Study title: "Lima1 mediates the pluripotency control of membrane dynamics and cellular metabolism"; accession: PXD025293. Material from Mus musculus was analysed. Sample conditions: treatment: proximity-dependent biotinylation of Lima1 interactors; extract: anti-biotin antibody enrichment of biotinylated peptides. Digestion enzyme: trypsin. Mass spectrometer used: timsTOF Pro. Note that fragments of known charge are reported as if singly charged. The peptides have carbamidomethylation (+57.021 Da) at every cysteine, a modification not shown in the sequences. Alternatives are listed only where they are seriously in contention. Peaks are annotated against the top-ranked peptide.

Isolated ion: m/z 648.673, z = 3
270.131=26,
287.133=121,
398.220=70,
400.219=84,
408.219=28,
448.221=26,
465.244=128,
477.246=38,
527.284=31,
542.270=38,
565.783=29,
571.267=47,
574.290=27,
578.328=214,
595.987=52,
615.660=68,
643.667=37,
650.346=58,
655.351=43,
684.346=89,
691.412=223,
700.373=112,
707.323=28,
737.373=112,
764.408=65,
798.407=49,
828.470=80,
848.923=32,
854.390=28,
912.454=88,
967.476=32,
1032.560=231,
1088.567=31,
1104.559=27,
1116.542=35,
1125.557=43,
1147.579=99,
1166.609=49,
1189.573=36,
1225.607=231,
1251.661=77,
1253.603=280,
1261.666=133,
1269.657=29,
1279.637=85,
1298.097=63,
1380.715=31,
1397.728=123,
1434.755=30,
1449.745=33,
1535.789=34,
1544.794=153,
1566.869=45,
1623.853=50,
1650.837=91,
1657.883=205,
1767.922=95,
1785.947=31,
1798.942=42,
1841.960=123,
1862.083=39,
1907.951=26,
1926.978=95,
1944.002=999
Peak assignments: b3 (287.13); internal LFH (398.22); b4 (400.22); y3 (408.22); y4-NH3 (448.22); y4 (465.24); y10-NH3²⁺ (565.78); y5 (578.33); y15³⁺ (595.99); b6 (684.35); y6 (691.41); y7 (828.47); b8 (912.45); y9 (1032.56); b10 (1116.54); y10 (1147.58); a11 (1225.61); b11 (1253.60); y12-NH3 (1380.72); y12 (1397.73); y13 (1544.79); b15 (1650.84); y14 (1657.88); y15-H2O (1767.92); y15 (1785.95); precursor (1944.00)
Best match: TGQLFHIDFGHILGNFK (0.99)
Calculated monoisotopic mass: 1943.0054 Da; Intensity explained: 66%; Backbone bonds with an ion: 13 of 16; Taxon: Mus musculus; Measured neutral mass: 1942.997 Da; Order not fixed by the main ion series: T1-G2, F9-G10, F16-K17